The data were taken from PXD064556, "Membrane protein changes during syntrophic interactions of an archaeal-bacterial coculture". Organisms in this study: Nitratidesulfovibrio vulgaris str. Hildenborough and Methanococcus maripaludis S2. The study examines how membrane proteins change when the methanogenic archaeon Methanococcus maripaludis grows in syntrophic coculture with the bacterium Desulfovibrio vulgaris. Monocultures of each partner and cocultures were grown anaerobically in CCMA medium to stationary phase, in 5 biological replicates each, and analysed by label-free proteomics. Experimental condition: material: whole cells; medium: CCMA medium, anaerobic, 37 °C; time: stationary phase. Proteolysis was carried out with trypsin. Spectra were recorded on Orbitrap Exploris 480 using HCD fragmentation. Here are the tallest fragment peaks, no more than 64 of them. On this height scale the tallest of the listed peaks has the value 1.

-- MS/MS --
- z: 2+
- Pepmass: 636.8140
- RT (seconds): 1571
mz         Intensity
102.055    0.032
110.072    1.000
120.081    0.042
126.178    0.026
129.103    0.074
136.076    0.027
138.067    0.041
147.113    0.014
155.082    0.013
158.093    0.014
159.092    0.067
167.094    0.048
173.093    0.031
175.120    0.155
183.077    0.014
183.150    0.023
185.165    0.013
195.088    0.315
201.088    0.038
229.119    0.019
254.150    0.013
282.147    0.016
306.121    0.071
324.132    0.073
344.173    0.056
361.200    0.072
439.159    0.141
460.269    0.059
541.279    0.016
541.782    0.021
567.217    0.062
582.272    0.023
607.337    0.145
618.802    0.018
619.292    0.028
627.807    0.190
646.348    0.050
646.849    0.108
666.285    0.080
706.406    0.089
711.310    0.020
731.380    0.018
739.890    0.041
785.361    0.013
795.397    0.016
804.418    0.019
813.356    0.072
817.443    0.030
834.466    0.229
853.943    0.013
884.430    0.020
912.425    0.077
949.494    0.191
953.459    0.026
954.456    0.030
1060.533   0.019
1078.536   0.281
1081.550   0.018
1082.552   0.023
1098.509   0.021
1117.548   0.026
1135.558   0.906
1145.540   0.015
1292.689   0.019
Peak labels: 175.120 = y1+ +R, 361.200 = y2+ +W, 460.269 = y3+ +V, 607.337 = y4+ +F, 706.406 = y5+ +V, 834.466 = y6+ +Q, 949.494 = y7+ +D, 1078.536 = y8+ +E, 1135.558 = y9+ +G, 195.088 = b2+ +HG, 324.132 = b3+ +E, 439.159 = b4+ +D, 567.217 = b5+ +Q, 666.285 = b6+ +V, 813.356 = b7+ +F, 912.425 = b8+ +V, 1098.509 = b9+ +W, 158.093 = y1-NH3+, 344.173 = y2-NH3+, 817.443 = y6-NH3+, 1060.533 = y8-H2O+, 1117.548 = y9-H2O+, 306.121 = b3-H2O+, 167.094 = a2+, 785.361 = a7+, 884.430 = a8+, 627.807 = prec-H2O++, 102.055 = immonium E, 110.072 = immonium H, 120.081 = immonium F, 159.092 = immonium W
Peptide call: HGEDQVFVWR
Posterior probability: 99%
PTMs: none
Intensity explained: 84%
Neutral mass: 1271.613 Da